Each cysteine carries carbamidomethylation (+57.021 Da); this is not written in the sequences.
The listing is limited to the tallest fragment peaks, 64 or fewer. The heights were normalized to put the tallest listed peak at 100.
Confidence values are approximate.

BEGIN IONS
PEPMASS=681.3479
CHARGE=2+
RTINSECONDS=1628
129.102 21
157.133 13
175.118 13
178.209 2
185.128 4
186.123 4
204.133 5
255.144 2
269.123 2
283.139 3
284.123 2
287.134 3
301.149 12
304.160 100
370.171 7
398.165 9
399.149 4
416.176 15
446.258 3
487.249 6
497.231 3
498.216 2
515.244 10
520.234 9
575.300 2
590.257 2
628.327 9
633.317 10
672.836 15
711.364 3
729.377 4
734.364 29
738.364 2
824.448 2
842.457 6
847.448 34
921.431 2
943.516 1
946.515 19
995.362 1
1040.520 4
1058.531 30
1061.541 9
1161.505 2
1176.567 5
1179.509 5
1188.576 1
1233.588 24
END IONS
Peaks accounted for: 175.118 [y(1)] | 304.160 [y(2)] | 520.234 [y(4)] | 633.317 [y(5)] | 734.364 [y(6)] | 847.448 [y(7)] | 946.515 [y(8)] | 1061.541 [y(9)] | 1176.567 [y(10)] | 1233.588 [y(11)] | 186.123 [b(2)] | 301.149 [b(3)] | 416.176 [b(4)] | 515.244 [b(5)] | 628.327 [b(6)] | 729.377 [b(7)] | 842.457 [b(8)] | 1058.531 [b(10)] | 287.134 [y(2)-NH3] | 283.139 [b(3)-H2O] | 284.123 [b(3)-NH3] | 398.165 [b(4)-H2O] | 399.149 [b(4)-NH3] | 497.231 [b(5)-H2O] | 498.216 [b(5)-NH3] | 711.364 [b(7)-H2O] | 824.448 [b(8)-H2O] | 1040.520 [b(10)-H2O] | 487.249 [a(5)] | 672.836 [prec-NH3++]
Peptide candidates:
* KGDDVLTITDER - very strong, 99%
Mods: none | Chemical formula: C56H96N16O23 | Calculated monoisotopic mass: 1360.6834 Da | Precursor mass error: -1.6 ppm | Explained intensity: 84% | Bonds covered: 10 of 11 | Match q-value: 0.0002 | Protein match: DNA topoisomerase 1 (topA, A0R5D9) | Neutral mass: 1360.681 Da | Residues the ladder does not order: T9-D10

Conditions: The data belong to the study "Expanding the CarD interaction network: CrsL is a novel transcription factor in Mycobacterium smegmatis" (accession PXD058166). The material is from Mycolicibacterium smegmatis. Sample conditions: material: cells; genotype: CarD-FLAG; treatment: anhydrotetracycline induction; dose: 1 ng/mL anhydrotetracycline; time: exponential phase (6 h); medium: Middlebrook 7H9 with 0.2% glycerol and 0.05% Tween 80; extract: anti-FLAG immunoprecipitation eluate. Protease: trypsin. How were the spectra acquired? On Orbitrap Fusion Lumos, using HCD.